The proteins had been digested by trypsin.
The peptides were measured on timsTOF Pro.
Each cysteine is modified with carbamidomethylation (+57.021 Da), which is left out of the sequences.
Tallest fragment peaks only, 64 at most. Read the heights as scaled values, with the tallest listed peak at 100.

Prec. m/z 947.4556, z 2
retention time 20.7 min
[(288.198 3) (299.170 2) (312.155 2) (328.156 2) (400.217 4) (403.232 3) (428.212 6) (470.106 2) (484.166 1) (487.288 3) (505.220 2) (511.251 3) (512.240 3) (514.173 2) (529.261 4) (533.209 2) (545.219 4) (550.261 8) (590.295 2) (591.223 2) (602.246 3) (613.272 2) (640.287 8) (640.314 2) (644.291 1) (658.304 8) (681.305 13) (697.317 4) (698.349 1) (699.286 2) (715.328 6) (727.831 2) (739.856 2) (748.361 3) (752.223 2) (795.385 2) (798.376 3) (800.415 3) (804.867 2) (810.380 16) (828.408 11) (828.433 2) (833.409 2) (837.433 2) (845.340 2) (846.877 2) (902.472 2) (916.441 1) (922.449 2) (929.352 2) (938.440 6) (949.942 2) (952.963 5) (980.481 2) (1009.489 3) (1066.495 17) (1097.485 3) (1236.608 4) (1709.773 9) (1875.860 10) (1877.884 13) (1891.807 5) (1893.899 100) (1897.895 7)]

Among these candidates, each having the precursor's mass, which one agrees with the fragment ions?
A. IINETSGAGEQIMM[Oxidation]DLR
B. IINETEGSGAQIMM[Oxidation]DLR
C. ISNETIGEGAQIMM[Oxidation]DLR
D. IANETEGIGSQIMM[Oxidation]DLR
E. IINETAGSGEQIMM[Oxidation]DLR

Answer: D, IANETEGIGSQIMM[Oxidation]DLR.

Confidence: 0.95
Peak labels: 1893.899 is precursor | 1066.495 is y9 | 681.305 is y5 | 828.408 is b8 | 1709.773 is y15 | 658.304 is b6 | 550.261 is y4 | 640.287 is b6-H2O | 428.212 is b4 | 715.328 is b7 | 938.440 is precursor-H2O++ | 1236.608 is y11 | 529.261 is b5 | 400.217 is a4 | 697.317 is b7-H2O | 512.240 is b5-NH3 | 800.415 is a8 | 1009.489 is y8 | 288.198 is y2 | 511.251 is b5-H2O | 798.376 is y14++ | 403.232 is y3 | 590.295 is y10++ | 922.449 is y7 | 846.877 is y15-NH3++ | 299.170 is b3